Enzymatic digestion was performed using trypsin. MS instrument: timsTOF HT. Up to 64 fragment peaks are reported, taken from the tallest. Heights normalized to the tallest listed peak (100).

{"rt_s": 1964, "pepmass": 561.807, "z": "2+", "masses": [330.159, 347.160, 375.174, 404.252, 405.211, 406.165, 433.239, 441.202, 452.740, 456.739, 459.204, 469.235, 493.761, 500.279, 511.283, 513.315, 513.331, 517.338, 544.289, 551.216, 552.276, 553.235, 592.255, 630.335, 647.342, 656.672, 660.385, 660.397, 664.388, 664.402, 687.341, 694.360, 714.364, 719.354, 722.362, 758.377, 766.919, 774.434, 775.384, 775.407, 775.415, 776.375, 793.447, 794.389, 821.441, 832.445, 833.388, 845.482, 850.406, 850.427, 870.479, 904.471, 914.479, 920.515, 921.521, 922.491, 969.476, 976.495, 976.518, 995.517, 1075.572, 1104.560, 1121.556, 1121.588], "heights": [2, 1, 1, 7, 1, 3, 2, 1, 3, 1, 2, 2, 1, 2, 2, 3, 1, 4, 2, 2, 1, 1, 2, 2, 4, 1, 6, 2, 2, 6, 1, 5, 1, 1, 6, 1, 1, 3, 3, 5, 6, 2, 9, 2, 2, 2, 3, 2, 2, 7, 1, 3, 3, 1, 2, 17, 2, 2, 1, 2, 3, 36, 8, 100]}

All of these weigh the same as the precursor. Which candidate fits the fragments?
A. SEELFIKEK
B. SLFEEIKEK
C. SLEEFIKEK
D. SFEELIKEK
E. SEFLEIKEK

C, sequence SLEEFIKEK.

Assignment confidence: 99%
Assignments: 922.49 [y7] | 793.45 [y6] | 404.25 [y3] | 664.40 [y5] | 517.34 [y4] | 452.74 [y7-H2O(2+)] | 904.47 [y7-H2O] | 459.20 [b4] | 976.50 [b8] | 719.35 [b6] | 441.20 [b4-H2O]